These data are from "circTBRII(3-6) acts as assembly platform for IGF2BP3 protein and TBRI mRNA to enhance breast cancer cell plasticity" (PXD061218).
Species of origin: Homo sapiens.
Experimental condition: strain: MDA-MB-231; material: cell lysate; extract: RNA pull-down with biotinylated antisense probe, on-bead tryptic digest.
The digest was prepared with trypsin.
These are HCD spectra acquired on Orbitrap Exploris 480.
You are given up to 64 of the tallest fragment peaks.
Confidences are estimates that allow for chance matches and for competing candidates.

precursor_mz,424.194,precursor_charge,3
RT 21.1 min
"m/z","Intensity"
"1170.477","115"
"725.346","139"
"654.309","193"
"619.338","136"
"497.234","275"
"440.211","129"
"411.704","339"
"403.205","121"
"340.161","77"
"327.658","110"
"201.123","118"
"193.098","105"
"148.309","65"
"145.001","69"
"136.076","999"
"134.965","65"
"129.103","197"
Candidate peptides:
  GGYGGGPAGGHGGNR	0.90
PTMs: none | Bonds covered: 6 of 14 | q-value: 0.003 | Protein: ATP-dependent DNA/RNA helicase DHX36 (DHX36, Q9H2U1) | Position in protein: 20-34 | Neutral mass: 1269.560 Da | Termini: one end was not made by the enzyme | Stretches of unproven order: G1-Y3, G9-H11, G12-R15
Peak assignments: immonium Y at 136.076, y7(2+) at 327.658, y4 at 403.205, y9(2+) at 411.704, y10(2+) at 440.211, y12(2+) at 497.234, y7 at 654.309, y8 at 725.346